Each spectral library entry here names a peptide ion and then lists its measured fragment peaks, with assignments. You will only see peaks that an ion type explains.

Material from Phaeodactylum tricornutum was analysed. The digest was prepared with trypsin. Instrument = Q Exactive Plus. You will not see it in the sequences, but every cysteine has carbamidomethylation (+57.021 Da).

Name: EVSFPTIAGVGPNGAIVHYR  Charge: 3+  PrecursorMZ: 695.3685
(175.118) 232 [y1+]
(201.123) 1000 [a2+]
(211.106) 271 [b2-H2O+]
(228.133) 745 [internal AGV]
(229.117) 231 [b2+]
(242.149) 396 [internal IAG]
(298.138) 397 [b3-H2O+]
(311.170) 662 [internal GVGP]
(338.180) 156 [y2+]
(341.217) 403 [internal IAGV]
(475.239) 302 [y3+]
(542.286) 259 [y10++]
(574.307) 311 [y4+]
(687.393) 200 [y5+]
(815.450) 191 [y7+]
(1026.545) 379 [y9+]
(1083.566) 902 [y10+]
(1239.652) 380 [y12+]
(1310.691) 276 [y13+]
Confidence: confident, 99%

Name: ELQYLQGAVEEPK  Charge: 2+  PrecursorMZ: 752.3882
(129.065) 133 [internal GA]
(129.102) 313 [y1-H2O+]
(130.086) 83 [y1-NH3+]
(136.075) 350 [immonium Y]
(147.112) 187 [y1+]
(215.138) 532 [a2+]
(225.122) 398 [b2-H2O+]
(226.153) 143 [y2-H2O+]
(228.133) 81 [internal GAV]
(229.116) 66 [internal VE]
(242.149) 303 [internal LQ]
(243.131) 176 [b2+]
(244.164) 969 [y2+]
(249.159) 84 [internal YL-CO]
(257.123) 71 [internal QGA]
(259.090) 72 [internal EE]
(264.133) 135 [internal QY-CO]
(277.153) 64 [internal YL]
(292.128) 110 [internal QY]
(353.180) 1000 [b3-H2O+]
(355.196) 291 [y3-H2O+]
(356.194) 74 [internal QGAV]
(357.173) 61 [internal GAVE]
(358.162) 53 [internal VEE]
(371.191) 421 [b3+]
(373.207) 97 [y3+]
(405.211) 148 [internal LQY]
(484.242) 71 [y4-H2O+]
(502.248) 204 [y4+]
(516.242) 232 [b4-H2O+]
(534.255) 130 [b4+]
(601.317) 189 [y5+]
(622.318) 104 [y11-H2O++]
(672.351) 102 [y6+]
(729.374) 615 [y7+]
(839.424) 109 [y8-H2O+]
(840.406) 346 [y8-NH3+]
(857.431) 415 [y8+]
(970.516) 370 [y9+]
(1133.578) 308 [y10+]
(1261.646) 66 [y11+]
Confidence: confident, 99%

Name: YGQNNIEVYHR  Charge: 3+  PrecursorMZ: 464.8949
(101.071) 133 [immonium Q]
(102.055) 167 [immonium E]
(110.071) 329 [immonium H]
(112.087) 38 [immonium R-NH3]
(136.075) 1000 [immonium Y]
(158.092) 55 [y1-NH3+]
(175.119) 332 [y1+]
(186.087) 101 [internal GQ]
(193.097) 42 [a2+]
(200.139) 49 [internal NI-CO]
(221.091) 30 [b2+]
(228.134) 32 [internal NI]
(229.094) 56 [internal NN]
(238.120) 39 [y3++]
(295.150) 36 [y2-NH3+]
(301.129) 35 [internal YH]
(312.177) 114 [y2+]
(349.151) 34 [b3+]
(475.241) 228 [y3+]
(560.201) 44 [b5-NH3+]
(574.308) 254 [y4+]
(577.234) 52 [b5+]
(685.341) 76 [y5-H2O+]
(703.350) 348 [y5+]
(816.431) 53 [y6+]
(930.466) 36 [y7+]
(1044.506) 41 [y8+]
Confidence: confident, 99%

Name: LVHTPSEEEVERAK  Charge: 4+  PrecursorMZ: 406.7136
(129.102) 551 [y1-H2O+]
(130.086) 287 [y1-NH3+]
(147.112) 292 [y1+]
(157.096) 128 [internal PS-CO]
(167.081) 97 [internal PS-H2O]
(171.112) 94 [internal TP-CO]
(185.092) 112 [internal PS]
(185.164) 246 [a2+]
(189.086) 194 [internal SE-CO]
(199.071) 102 [internal SE-H2O]
(199.107) 110 [internal TP]
(201.122) 155 [y2-NH3+]
(209.138) 120 [internal VH-CO]
(217.081) 194 [internal SE]
(218.149) 120 [y2+]
(221.103) 125 [internal HT-H2O]
(231.097) 222 [internal EE-CO]
(237.134) 823 [internal VH]
(239.113) 586 [internal HT]
(241.081) 352 [internal EE-H2O]
(259.091) 141 [internal EE]
(301.684) 241 [y5++]
(332.207) 124 [b3-H2O+]
(338.180) 304 [internal VHT]
(350.217) 499 [b3+]
(357.195) 258 [y6-H2O++]
(374.250) 370 [y3+]
(421.722) 423 [y7-H2O++]
(451.267) 231 [b4+]
(485.282) 174 [y4-H2O+]
(486.244) 290 [y8-H2O++]
(503.292) 1000 [y4+]
(538.762) 152 [y9++]
(587.288) 358 [y10++]
(602.359) 935 [y5+]
(637.811) 89 [y11++]
(713.396) 161 [y6-H2O+]
(731.402) 478 [y6+]
(860.442) 294 [y7+]
(1076.516) 178 [y9+]
Confidence: confident, 99%